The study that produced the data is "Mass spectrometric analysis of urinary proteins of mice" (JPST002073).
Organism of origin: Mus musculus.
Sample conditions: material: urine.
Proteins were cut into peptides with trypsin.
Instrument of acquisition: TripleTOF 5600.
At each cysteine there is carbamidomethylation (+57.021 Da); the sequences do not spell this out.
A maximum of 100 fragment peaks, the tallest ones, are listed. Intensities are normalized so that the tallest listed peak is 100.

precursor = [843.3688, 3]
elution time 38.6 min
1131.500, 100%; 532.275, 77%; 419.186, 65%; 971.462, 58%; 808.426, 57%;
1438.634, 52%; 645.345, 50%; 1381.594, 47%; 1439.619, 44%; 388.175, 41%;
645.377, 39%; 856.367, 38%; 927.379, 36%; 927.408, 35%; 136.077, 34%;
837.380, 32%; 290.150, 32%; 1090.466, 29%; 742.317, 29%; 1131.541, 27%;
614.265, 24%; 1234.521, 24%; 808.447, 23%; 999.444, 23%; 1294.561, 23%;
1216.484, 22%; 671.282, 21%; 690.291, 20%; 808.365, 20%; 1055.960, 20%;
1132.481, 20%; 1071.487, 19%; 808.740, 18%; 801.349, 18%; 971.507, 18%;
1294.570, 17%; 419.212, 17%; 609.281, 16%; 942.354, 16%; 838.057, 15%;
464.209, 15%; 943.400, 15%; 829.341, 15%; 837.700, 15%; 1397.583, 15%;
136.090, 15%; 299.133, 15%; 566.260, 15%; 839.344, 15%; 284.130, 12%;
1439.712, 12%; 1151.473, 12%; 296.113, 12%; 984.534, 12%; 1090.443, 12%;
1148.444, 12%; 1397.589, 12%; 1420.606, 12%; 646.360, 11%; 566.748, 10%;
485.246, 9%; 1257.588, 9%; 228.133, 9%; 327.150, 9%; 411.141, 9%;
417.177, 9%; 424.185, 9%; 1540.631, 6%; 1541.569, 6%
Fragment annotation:
  136.077 imm(Y)
  228.133 b2
  290.150 y2
  419.186 y3
  532.275 y4
  566.260 y8^2+
  614.265 b5
  645.345 y5
  671.282 b6
  742.317 b7
  801.349 y12^2+
  808.426 y6
  837.380 precursor-H2O^3+
  837.700 precursor-NH3^3+
  839.344 b8-NH3
  856.367 b8
  927.408 b9
  1090.466 b10
  1131.500 y8
  1216.484 b12-H2O
  1234.521 b12
  1294.570 y9
  1381.594 y10
  1397.583 b13
  1420.606 y11-H2O
  1438.634 y11
Peptide candidates:
1. INCPEGANAYGSYCYYLIEDR	high, 99%
Modified residues: only the fixed ones | Error: +2.4 ppm | Matched intensity: 53% | From protein: Lithostathine-2 (Reg2, Q08731) | Taxon: Mus musculus